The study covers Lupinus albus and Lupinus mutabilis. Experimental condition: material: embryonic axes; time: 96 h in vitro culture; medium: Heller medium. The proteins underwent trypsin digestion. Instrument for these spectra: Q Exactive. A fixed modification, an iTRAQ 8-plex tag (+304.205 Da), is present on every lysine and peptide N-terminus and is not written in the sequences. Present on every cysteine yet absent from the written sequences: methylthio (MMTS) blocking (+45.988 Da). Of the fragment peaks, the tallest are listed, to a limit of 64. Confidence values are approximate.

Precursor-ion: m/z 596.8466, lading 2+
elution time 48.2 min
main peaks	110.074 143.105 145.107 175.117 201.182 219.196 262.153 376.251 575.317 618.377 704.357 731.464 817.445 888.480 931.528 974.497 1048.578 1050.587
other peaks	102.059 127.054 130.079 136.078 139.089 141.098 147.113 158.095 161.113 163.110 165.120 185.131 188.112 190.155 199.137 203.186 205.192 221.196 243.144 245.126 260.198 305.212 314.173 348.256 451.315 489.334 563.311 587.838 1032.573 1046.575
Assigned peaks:
- 175.12: y1+ +R
- 262.15: y2+ +S
- 575.32: y5+ +LAE
- 704.36: y6+ +E
- 817.45: y7+ +I
- 376.25: b1+ +A
- 489.33: b2+ +I
- 618.38: b3+ +E
- 731.46: b4+ +L
- 931.53: b6+ +AE
- 158.10: y1-NH3+
- 245.13: y2-NH3+
- 348.26: a1+
- 587.84: prec-H2O++
- 314.17: internal ELA
- 305.21: cleaved tag
Candidate peptides:
1. AIELAESR 0.99
Mods: only the fixed ones | Formula: C44[13C]7H89N14[15N]O17 | Monoisotopic mass: 1191.6766 Da | Precursor mass error: +1.7 ppm | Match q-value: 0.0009